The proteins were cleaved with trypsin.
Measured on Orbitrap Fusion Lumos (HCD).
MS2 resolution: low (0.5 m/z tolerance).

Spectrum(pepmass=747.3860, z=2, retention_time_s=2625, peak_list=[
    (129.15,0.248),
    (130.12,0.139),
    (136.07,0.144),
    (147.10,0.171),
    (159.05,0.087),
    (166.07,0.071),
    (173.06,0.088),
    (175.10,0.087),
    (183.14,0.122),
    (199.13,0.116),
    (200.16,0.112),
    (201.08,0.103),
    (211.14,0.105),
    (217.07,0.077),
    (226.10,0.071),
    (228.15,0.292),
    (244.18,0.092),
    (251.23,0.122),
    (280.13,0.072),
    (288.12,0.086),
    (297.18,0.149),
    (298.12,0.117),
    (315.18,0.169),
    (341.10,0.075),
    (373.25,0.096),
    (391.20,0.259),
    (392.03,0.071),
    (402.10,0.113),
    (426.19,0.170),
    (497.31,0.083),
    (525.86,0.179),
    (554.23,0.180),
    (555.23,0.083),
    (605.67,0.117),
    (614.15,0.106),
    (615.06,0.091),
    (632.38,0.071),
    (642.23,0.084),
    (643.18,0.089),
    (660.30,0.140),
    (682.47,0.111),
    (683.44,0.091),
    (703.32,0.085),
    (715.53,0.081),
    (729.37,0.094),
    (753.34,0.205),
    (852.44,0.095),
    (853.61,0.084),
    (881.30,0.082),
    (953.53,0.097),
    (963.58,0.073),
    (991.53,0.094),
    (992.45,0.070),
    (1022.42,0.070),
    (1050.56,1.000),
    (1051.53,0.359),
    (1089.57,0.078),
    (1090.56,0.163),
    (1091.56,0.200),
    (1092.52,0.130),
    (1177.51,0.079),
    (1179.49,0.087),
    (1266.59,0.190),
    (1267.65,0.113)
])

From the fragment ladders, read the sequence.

Converting the precursor at m/z 747.3860 (2+) to neutral mass gives 1492.757 Da.

y ions, from the C-terminus, starting at water plus a proton (19.018):
y1 147.10: +128.08 = K/Q
y3 391.20: +244.10 = tentatively D + E, or F + P, or L/I + M, or M(+15.99) + P, order unknown
y4 554.23: +163.03 = Y
y5 682.47: +128.24 = K/Q
y6 753.34: +70.87 = A
y7 852.44: +99.10 = V
y8 953.53: +101.09 = T
y9 1050.56: +97.03 = P
y10 1179.49: +128.93 = E
y11 1266.59: +87.10 = S
Whole peptide (MH+) minus the last y ion: 227.17 = tentatively A + R, or K/Q + V, or L/I + N, order unknown

b series | from N-terminus | start H+ (1.007):
b2 228.15: +227.14 = tentatively A + R, or K/Q + V, or L/I + N, order unknown
b3 315.18: +87.03 = S
b? 642.23: +327.05 = an unread stretch

These steps get as far as (227.14 Da)SEPTVA(K/Q)Y(244.10 Da)(K/Q), leaving the gaps open.

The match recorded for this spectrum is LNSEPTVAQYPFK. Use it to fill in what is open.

227.14 = LN (calculated 227.127)
244.10 = PF (calculated 244.121)
The peptide's calculated mass is 1492.756 Da.

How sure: secure
Explained peaks: {"y1-18": 129.15, "immonium Y": 136.07, "y1": 147.10, "b2-17": 211.14, "b2": 228.15, "b3-18": 297.18, "b3": 315.18, "y3-18": 373.25, "y3": 391.20, "y3 M+1": 392.03, "b4-18": 426.19, "y9^2+": 525.86, "y4": 554.23, "y4 M+1": 555.23, "b6": 642.23, "y5": 682.47, "y6": 753.34, "y7": 852.44, "y8": 953.53, "y9": 1050.56, "y9 M+1": 1051.53, "y10": 1179.49, "y11": 1266.59, "y11 M+1": 1267.65}